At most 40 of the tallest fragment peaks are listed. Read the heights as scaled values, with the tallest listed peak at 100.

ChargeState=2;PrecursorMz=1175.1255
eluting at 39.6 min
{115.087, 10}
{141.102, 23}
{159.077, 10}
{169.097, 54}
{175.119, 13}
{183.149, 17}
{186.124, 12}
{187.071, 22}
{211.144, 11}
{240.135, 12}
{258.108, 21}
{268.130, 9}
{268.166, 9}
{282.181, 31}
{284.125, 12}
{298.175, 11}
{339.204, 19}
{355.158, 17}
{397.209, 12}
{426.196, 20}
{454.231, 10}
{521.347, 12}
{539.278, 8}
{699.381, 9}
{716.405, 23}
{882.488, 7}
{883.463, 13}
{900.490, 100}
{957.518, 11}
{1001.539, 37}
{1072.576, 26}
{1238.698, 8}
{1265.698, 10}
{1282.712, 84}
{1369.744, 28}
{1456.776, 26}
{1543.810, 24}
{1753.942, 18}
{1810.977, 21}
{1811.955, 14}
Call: DAAPALGPLSSSPLATPSPSGTKAR, very high
Molecular formula: C101H169N29O35
Theoretical neutral mass: 2348.2336 Da
Mass error: +1.2 ppm
Explained intensity: 85%
Observed mass: 2348.236 Da
Assignments:
| m/z | ion |
|---|---|
| 175.119 | y1 +R |
| 716.405 | y7 |
| 900.490 | y9 +PS |
| 1001.539 | y10 +T |
| 1072.576 | y11 +A |
| 1282.712 | y13 +PL |
| 1369.744 | y14 +S |
| 1456.776 | y15 +S |
| 1543.810 | y16 +S |
| 1753.942 | y18 +PL |
| 1810.977 | y19 +G |
| 187.071 | b2 +DA |
| 258.108 | b3 +A |
| 355.158 | b4 +P |
| 426.196 | b5 +A |
| 539.278 | b6 +L |
| 699.381 | y7-NH3 |
| 883.463 | y9-NH3 |
| 159.077 | a2 |
| 141.102 | int(AP-CO) |
| 169.097 | int(AP) |
| 183.149 | int(PL-CO) |
| 211.144 | int(PL) |
| 240.135 | int(AAP) |
| 268.166 | int(LGP) |
| 282.181 | int(PAL) |
| 298.175 | int(PLS) |
| 339.204 | int(PALG) |

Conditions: Fragmentation by HCD. The peptides are synthetic standards.